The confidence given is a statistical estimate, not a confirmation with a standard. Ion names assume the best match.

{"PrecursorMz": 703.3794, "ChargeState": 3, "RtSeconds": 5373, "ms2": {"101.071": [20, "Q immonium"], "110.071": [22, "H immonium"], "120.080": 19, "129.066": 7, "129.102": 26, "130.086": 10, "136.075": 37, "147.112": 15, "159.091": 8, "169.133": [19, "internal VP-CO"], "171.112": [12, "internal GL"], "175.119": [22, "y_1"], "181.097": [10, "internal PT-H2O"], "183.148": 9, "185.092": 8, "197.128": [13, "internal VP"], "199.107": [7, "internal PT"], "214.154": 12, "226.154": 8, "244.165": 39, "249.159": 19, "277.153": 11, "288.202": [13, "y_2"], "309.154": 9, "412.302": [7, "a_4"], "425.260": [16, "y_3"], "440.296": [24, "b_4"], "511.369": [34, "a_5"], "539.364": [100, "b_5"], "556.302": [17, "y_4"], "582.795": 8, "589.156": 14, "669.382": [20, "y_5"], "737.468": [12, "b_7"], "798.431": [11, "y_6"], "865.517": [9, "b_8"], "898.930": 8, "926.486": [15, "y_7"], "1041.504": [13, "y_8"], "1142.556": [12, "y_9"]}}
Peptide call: RGLLVPTQTTDQELMHIR
Conf.: 0.99
PTMs: none
Formula: C90H154N28O28S
Theoretical neutral mass: 2107.1208 Da
Share of listed intensity explained: 62%
Cleavages seen: 13 of 17
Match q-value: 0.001
Neutral mass: 2107.116 Da
Order taken from the database: R1-L4, P6-T7

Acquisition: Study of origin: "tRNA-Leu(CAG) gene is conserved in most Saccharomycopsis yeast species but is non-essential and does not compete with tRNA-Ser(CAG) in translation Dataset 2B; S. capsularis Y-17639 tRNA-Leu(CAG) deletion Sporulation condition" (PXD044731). In terms of species, the sample is from Saccharomycopsis capsularis. Sample details: strain: NRRL Y-17639; genotype: tRNA-Leu(CAG) deletion; material: cells; treatment: sporulation condition; medium: YM agar; time: 24 days at 25 °C. The proteins were cleaved with trypsin. Acquired on Q Exactive with HCD.